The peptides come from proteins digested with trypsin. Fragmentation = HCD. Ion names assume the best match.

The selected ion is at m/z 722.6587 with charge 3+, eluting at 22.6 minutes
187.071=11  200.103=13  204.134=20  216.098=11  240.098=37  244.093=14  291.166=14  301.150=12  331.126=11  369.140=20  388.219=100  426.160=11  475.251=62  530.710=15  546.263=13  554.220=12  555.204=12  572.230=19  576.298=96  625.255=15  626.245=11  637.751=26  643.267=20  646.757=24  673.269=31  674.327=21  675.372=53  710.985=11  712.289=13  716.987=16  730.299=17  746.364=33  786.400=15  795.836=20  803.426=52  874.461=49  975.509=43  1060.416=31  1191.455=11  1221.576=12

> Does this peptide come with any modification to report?
No.

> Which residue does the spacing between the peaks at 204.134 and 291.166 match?
The distance between the peaks is 87.032, which fits the residue mass of serine (S), 87.032.

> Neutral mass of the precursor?
Computed: 2164.954 Da. Method: (m/z − 1.00728) × 3.

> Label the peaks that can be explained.
204.134 y2, 291.166 y3, 388.219 y4, 475.251 y5, 576.298 y6, 675.372 y7, 803.426 y8, 874.461 y9, 975.509 y10, 1221.576 y12, 572.230 b5, 643.267 b6, 730.299 b7, 1060.416 b10, 1191.455 b11, 786.400 y8-NH3, 240.098 b2-NH3, 369.140 b3-NH3, 426.160 b4-NH3, 554.220 b5-H2O, 555.204 b5-NH3, 625.255 b6-H2O, 626.245 b6-NH3, 712.289 b7-H2O, 716.987 precursor-NH3³⁺, 187.071 internal EG, 200.103 internal AQ, 216.098 internal SQ, 244.093 internal QD, 301.150 internal TAQ, 331.126 internal SQD

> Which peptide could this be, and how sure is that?
QQEGEASSQDMTAQVTSPSGK
Probability: 99%
Close rivals: none found

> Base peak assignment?
m/z 388.219 corresponds to y4, i.e. the last 4 residues (PSGK), charge 1+.